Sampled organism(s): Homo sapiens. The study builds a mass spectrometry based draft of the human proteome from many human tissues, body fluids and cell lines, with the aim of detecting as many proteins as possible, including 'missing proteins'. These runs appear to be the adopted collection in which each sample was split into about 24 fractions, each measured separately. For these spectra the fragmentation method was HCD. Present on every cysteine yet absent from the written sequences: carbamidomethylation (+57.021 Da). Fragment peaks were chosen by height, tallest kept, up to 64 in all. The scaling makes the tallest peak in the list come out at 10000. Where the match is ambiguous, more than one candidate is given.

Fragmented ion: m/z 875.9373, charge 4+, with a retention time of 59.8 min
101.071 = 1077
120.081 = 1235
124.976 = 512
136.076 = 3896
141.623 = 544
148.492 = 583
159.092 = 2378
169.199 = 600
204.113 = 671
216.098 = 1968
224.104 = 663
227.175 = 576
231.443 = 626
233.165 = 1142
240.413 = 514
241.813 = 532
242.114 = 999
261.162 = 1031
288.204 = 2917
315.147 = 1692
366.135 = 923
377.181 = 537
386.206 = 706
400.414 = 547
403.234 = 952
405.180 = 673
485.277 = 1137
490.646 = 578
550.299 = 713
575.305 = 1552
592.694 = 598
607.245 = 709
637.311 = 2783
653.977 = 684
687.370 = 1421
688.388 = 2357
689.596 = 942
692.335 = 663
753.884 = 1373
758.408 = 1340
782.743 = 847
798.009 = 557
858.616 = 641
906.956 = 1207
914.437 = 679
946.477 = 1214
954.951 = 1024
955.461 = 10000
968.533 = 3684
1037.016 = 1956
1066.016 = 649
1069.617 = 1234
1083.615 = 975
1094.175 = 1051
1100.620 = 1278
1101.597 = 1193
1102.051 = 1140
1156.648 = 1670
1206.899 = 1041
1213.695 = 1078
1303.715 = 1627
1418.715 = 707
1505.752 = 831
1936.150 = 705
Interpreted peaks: 101.071: Q immonium; 120.081: F immonium; 136.076: Y immonium; 159.092: W immonium; 216.098: int. SQ; 224.104: int. PGS-H2O; 233.165: a2; 242.114: int. PGS; 261.162: b2; 288.204: y2; 315.147: int. WQ; 366.135: int. YSD; 386.206: y10^3+; 403.234: y3; 405.180: int. YPGS; 550.299: y4; 575.305: b4; 607.245: int. PGSYSD; 637.311: y17^3+; 687.370: y5; 688.388: b5; 758.408: y6; 906.956: y16^2+; 946.477: y17-H2O^2+; 955.461: y17^2+; 968.533: y8; 1037.016: y18^2+; 1213.695: b10; 1303.715: y11; 1418.715: y12; 1505.752: y13
Proposed peptides:
1. LFWQILNGQLSQYPGSYSDFSTPLAHFDLR (prob. 0.90)
Mods: none; Formula: C164H234N40O46; Species: Homo sapiens; Precursor neutral mass: 3499.720 Da